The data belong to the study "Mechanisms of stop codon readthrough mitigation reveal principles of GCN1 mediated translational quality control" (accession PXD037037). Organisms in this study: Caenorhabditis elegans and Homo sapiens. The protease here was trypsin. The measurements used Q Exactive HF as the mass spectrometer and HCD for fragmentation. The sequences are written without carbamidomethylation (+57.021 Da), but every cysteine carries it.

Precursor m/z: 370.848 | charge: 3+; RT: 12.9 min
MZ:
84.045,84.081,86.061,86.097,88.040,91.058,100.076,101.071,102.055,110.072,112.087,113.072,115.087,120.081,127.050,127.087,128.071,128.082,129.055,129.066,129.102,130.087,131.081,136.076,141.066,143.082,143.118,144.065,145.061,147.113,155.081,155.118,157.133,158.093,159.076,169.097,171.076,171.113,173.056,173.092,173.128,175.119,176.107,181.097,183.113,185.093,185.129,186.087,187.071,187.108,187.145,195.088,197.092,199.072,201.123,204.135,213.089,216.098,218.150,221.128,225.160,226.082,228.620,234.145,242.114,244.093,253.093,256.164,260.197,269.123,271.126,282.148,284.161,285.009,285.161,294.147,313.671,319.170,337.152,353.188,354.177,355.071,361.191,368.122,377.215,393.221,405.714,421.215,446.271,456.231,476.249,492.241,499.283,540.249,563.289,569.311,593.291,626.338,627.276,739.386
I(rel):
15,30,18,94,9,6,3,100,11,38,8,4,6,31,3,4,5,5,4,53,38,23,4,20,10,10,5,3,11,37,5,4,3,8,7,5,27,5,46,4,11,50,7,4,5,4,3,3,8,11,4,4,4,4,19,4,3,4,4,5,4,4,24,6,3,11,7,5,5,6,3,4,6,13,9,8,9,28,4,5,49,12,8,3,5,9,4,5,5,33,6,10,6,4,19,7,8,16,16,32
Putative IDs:
- GADGAP[Oxidation]GLHGSR, 0.90
Mods: oxidation on P6; Calculated monoisotopic mass: 1109.5214 Da; Intensity explained: 53%; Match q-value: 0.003
Interpreted peaks:
immonium L/I: 86.097
immonium D: 88.040
a2+: 101.071
immonium H: 110.072
immonium R-NH3: 112.087
internal-GS-H2O: 127.050
b2+: 129.066
internal-P[Oxidation]G-CO: 143.082
internal-GL-CO: 143.118
internal-GS: 145.061
y1-NH3+: 158.093
internal-AD-CO: 159.076
internal-P[Oxidation]G: 171.076
internal-GL: 171.113
internal-DG: 173.056
y1+: 175.119
internal-AP[Oxidation]: 185.093
internal-AD: 187.071
internal-HG: 195.088
a3+: 216.098
b3-H2O+: 226.082
y4++: 228.620
internal-GAP[Oxidation]: 242.114
b3+: 244.093
internal-P[Oxidation]GL: 284.161
y5++: 285.161
y6++: 313.671
y3+: 319.170
y7-H2O++: 361.191
y8++: 405.714
y4+: 456.231
y5+: 569.311
y6+: 626.338
y7+: 739.386